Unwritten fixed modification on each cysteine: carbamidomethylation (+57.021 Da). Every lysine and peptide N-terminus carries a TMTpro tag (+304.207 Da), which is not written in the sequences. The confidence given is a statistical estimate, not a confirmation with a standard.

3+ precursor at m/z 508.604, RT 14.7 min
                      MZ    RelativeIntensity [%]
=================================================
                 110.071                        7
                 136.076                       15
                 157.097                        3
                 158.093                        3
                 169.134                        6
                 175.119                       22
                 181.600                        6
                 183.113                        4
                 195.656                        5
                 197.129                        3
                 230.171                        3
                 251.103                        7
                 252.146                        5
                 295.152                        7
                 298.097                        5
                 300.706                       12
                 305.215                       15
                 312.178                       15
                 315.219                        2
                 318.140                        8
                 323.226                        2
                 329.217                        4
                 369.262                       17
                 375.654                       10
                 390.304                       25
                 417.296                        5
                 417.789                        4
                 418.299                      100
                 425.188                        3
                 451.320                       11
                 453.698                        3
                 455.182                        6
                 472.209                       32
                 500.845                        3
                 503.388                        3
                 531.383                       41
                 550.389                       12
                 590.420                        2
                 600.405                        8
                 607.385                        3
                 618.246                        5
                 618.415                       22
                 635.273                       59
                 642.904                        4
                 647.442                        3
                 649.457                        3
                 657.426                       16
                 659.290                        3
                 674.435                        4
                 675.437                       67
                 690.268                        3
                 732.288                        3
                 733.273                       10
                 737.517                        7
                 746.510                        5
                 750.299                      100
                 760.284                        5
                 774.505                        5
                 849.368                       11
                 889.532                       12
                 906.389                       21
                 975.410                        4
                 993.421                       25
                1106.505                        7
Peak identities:
110.071  imm H
136.076  imm Y
157.097  int GV
158.093  y1-NH3
175.119  y1
295.152  y2-NH3
298.097  int CH
305.215  cleaved tag
312.178  y2
318.140  y4++
375.654  y5++
390.304  a1
418.299  b1
425.188  y6++
453.698  y7++
455.182  y3-NH3
472.209  y3
503.388  a2
531.383  b2
590.420  a3
600.405  b3-H2O
618.246  y4-NH3
618.415  b3
635.273  y4
647.442  a4
657.426  b4-H2O
675.437  b4
732.288  y5-H2O
733.273  y5-NH3
746.510  a5
750.299  y5
774.505  b5
849.368  y6
889.532  b6
906.389  y7
975.410  y8-H2O
993.421  y8
1106.505  y9
Ranked matches:
1. ILSGVDYCHR, 99%
Modifications: only the fixed ones
Elemental formula: C60[13C]7H107N17[15N]2O19S
Theoretical neutral mass: 1522.7887 Da
Share of listed intensity explained: 83%
Neutral mass: 1522.790 Da
Cleavage: one end was not made by the enzyme

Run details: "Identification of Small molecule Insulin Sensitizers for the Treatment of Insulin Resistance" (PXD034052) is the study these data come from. Derived from Mus musculus. Conditions of this sample: multiplex: pooled TMTpro-16plex channels of mixed experimental conditions. Protease: trypsin. Setup: Orbitrap Eclipse, HCD.